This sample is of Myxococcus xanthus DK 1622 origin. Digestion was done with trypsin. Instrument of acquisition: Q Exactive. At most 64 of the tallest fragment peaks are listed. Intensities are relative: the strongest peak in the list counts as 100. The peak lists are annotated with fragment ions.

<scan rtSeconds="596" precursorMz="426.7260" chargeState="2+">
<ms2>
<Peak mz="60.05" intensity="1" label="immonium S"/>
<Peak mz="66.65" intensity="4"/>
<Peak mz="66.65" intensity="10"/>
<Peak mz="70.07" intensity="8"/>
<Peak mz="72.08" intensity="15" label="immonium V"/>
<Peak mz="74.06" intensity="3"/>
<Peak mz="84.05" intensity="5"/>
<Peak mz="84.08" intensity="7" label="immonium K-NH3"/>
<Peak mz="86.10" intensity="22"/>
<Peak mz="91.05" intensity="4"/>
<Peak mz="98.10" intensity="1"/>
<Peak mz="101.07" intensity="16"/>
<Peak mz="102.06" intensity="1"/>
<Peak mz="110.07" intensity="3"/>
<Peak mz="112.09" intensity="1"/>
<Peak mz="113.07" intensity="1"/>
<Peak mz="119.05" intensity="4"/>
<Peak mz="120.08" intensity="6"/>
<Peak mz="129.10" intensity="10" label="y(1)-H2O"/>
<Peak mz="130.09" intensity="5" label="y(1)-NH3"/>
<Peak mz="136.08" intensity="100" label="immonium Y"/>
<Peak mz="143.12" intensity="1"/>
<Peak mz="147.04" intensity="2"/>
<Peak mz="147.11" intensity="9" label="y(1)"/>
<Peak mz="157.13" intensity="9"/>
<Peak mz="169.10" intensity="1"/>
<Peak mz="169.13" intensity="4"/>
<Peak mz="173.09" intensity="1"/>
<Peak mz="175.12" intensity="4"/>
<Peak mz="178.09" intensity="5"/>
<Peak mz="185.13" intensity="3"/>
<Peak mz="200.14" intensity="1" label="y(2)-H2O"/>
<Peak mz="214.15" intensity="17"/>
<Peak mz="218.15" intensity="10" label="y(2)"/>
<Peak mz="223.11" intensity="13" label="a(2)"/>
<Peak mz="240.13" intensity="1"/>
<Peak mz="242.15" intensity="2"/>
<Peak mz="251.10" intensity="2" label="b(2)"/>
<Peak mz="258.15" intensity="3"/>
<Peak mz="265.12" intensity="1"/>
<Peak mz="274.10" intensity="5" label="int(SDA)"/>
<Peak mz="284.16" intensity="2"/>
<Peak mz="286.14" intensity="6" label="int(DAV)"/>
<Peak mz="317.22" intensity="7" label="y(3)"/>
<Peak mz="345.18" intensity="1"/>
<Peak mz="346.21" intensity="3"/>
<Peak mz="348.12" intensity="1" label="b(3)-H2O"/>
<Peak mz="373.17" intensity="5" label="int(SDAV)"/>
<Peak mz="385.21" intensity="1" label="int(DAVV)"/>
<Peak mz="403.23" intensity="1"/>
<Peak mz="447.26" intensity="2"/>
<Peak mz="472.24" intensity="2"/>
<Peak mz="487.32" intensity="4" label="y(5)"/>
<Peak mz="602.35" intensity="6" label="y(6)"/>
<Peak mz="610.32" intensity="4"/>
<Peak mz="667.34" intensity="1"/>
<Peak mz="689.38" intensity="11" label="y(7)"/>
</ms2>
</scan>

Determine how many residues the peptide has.
It contains 8 residues.

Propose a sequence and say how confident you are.
YSDAVVAK
P(correct): 0.99
Lower-ranked matches: n/a

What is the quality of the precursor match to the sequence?
Compared with the calculated m/z (426.7267), the error amounts to -1.7 ppm.